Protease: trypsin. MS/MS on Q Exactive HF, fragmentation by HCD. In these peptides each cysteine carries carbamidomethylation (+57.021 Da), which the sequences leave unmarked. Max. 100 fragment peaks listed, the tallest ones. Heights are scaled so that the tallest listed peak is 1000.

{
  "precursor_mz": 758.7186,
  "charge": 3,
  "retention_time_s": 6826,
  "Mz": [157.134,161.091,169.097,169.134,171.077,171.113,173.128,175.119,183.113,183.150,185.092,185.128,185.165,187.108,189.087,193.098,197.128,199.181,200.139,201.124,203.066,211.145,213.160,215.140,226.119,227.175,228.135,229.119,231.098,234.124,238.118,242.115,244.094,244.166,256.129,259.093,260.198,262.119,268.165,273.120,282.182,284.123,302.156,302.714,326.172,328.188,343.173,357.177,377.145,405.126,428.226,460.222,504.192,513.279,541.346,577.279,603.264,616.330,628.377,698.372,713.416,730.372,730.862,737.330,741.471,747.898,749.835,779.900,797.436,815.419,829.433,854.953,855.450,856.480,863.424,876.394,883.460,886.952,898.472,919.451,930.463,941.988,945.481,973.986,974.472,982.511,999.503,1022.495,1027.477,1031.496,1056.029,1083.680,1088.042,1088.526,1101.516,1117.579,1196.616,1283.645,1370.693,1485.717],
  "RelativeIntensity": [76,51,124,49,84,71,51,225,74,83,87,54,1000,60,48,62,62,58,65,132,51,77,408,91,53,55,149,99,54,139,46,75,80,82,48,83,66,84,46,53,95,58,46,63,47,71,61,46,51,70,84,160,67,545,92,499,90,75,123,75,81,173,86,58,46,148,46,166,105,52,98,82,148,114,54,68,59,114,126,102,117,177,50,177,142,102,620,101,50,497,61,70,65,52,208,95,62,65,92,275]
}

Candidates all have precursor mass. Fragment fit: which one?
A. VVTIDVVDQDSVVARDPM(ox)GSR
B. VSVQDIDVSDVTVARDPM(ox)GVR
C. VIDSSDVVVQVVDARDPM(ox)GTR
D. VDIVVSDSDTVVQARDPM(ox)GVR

Option C. Matched b and y ion counts: 2 for A, 4 for B, 15 for C and 7 for D.

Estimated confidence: secure, 99%
Matched peaks: y1 +R 175.119 | y5 577.279 | y8 +ARD 919.451 | y8++ 460.222 | y13++ 730.372 | y14++ +V 779.900 | y15++ +V 829.433 | y16++ +D 886.952 | y17++ +S 930.463 | y18++ +S 973.986 | y19++ +D 1031.496 | y20++ +I 1088.042 | b2 +VI 213.160 | b3 +D 328.188 | b8 815.419 | y5-CH4SO 513.279 | y8-CH4SO 855.450 | y8-CH4SO++ 428.226 | y13-CH4SO++ 698.372 | y15-CH4SO++ 797.436 | y16-CH4SO++ 854.953 | y17-CH4SO++ 898.472 | y18-CH4SO++ 941.988 | y19-CH4SO++ 999.503 | y19-H2O++ 1022.495 | a2 185.165 | internal DAR 343.173 | internal DSSD 405.126